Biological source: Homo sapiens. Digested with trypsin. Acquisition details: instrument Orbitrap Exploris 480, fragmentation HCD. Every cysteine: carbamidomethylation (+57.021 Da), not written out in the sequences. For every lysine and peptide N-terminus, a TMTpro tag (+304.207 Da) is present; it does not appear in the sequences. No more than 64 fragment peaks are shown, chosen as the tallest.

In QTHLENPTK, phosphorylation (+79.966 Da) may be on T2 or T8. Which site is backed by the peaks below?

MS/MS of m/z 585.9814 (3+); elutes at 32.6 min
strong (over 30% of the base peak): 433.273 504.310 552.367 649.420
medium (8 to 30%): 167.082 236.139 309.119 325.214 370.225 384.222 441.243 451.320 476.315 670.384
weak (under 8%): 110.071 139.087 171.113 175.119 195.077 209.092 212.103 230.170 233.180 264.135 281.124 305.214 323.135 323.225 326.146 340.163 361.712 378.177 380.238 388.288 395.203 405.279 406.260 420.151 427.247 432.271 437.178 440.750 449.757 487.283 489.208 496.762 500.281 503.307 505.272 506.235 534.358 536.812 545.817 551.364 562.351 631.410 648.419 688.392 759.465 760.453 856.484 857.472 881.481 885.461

The modification is assigned to T2: QT[Phospho]HLENPTK. A modification at T2 accounts for y3^2 at 325.214, y2 at 552.367 and y3 at 649.420, whereas one at T8 does not.

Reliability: 95%
Assignments: immonium H 110.071; intact tag 305.214; y3^2 325.214; a1 405.279; b1 433.273; y1 451.320; b6-H3PO4^2 505.272; y2-H2O 534.358; y2 552.367; y3-H2O 631.410; y3 649.420